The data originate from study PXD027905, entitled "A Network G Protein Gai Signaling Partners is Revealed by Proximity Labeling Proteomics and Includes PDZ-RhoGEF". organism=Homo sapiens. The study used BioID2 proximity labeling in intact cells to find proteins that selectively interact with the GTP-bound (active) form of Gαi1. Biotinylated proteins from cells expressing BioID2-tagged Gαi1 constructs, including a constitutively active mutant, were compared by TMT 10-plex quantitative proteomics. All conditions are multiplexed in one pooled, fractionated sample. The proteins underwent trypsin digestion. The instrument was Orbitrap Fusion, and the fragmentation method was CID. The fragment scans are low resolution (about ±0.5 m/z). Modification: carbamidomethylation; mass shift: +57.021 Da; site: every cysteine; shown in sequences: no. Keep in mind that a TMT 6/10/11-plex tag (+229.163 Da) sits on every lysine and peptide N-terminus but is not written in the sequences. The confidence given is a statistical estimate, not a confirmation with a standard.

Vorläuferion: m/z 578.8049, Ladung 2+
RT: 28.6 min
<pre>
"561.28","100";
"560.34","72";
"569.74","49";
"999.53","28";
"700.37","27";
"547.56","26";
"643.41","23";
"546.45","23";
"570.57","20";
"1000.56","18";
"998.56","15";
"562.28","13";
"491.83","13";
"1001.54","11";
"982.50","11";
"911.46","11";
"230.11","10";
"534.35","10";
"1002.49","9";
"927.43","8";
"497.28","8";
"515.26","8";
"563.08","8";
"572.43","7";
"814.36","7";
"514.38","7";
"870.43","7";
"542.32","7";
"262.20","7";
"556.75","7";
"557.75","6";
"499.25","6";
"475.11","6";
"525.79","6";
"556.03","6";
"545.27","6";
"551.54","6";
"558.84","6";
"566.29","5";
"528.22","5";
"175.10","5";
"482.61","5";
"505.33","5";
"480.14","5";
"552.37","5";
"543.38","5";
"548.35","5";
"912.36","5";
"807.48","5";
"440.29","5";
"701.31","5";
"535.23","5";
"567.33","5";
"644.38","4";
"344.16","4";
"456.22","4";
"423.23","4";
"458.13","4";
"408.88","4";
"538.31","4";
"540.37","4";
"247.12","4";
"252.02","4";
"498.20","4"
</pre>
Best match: GGGGGGAGPNAR
Confidence in the match: 99%
Elemental formula: C43[13C]4H78N17[15N]O16
Monoisotopic mass: 1155.5948 Da
Precursor mass error: +0.4 ppm
Cleavages seen: 8 of 11
Order taken from the database: P9-N10
Annotated peaks: y1 = 175.10, y5 = 514.38, y11 = 870.43, b2 = 344.16, b5 = 515.26, b6 = 572.43, b7 = 643.41, b8 = 700.37, b10 = 911.46, b11 = 982.50, b5-H2O or y5-NH3 = 497.28, p-H2O++ = 569.74, b7 isotope = 644.38, b8 isotope = 701.31, b10 isotope = 912.36